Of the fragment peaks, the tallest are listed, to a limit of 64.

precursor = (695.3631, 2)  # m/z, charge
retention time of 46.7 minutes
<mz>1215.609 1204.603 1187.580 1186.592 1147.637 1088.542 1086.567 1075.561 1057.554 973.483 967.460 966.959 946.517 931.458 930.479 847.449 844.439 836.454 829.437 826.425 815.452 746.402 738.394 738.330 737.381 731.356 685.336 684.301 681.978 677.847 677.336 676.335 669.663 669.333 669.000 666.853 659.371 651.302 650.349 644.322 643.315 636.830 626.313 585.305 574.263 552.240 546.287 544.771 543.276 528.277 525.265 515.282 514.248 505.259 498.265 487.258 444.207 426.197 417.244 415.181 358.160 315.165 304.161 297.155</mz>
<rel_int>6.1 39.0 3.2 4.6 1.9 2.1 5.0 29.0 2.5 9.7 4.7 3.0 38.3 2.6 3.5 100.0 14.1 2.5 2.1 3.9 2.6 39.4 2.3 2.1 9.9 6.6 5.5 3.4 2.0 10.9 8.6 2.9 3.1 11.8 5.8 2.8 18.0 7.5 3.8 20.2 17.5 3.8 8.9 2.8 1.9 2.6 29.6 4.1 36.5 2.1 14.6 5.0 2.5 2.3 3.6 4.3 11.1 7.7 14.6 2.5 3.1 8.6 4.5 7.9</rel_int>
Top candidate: GKEEVTSIEIER
How sure: 0.99
Modified residues: none; Chemical formula: C58H100N16O23; Monoisotopic mass: 1388.7147 Da; Precursor error: -2.2 ppm; Intensity explained: 77%; Backbone bonds with an ion: 11 of 11; Observed mass: 1388.712 Da
Peaks accounted for:
297.16	b3-H2O
304.16	y2
315.17	b3
358.16	int. EEV
417.24	y3
426.20	b4-H2O
444.21	b4
515.28	a5
525.27	b5-H2O
528.28	y4-H2O
543.28	b5
546.29	y4
626.31	b6-H2O
644.32	b6
659.37	y5
666.85	y11^2
731.36	b7
746.40	y6
826.43	b8-H2O
829.44	y7-H2O
844.44	b8
847.45	y7
946.52	y8
973.48	b9
1057.55	y9-H2O
1075.56	y9
1086.57	b10
1186.59	y10-H2O
1187.58	y10-NH3
1204.60	y10
1215.61	b11

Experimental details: Cleaved with trypsin. MS2 spectra: CID, acquired on LTQ Orbitrap Velos.